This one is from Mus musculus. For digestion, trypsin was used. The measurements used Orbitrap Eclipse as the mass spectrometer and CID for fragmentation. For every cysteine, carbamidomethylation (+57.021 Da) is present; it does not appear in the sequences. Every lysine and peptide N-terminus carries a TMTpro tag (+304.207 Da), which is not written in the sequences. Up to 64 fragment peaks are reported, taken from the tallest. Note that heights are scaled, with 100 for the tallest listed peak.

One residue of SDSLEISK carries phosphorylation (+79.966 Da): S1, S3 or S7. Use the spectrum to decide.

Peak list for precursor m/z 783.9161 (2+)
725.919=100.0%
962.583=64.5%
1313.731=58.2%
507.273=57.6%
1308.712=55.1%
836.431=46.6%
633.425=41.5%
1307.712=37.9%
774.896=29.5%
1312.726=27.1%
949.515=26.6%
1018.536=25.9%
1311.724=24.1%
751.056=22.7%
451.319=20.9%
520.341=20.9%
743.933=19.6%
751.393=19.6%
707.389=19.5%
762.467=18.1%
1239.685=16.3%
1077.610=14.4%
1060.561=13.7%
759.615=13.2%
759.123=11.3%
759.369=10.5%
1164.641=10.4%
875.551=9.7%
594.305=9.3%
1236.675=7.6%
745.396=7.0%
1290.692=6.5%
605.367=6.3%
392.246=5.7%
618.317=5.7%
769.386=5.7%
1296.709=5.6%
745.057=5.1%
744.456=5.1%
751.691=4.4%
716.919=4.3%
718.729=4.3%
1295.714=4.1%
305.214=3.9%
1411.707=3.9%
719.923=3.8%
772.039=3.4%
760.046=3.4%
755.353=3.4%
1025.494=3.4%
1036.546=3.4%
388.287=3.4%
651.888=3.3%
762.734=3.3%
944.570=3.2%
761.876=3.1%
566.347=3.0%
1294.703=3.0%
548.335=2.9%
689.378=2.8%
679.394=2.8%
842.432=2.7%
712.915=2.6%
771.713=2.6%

When tested against b4 at 707.389, b5 at 836.431 and b6 at 949.515, the placement at S7 holds and the placement at S3 does not. Placement on S7 fits b2 at 507.273, b5 at 836.431 and b6 at 949.515; placement on S1 does not. Result: site S7, SDSLEIS[Phospho]K.

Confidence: 99%
Explained peaks:
962.58 y6-H3PO4
507.27 b2
836.43 b5
633.43 y3-H3PO4
949.52 b6
1018.54 b7-H3PO4
451.32 y1
520.34 y2-H3PO4
707.39 b4
762.47 y4-H3PO4
1077.61 y7-H3PO4
1060.56 y6
875.55 y5-H3PO4
594.31 b3
392.25 b1
618.32 y2
305.21 intact tag
689.38 b4-H2O
679.39 a4
842.43 y4-H2O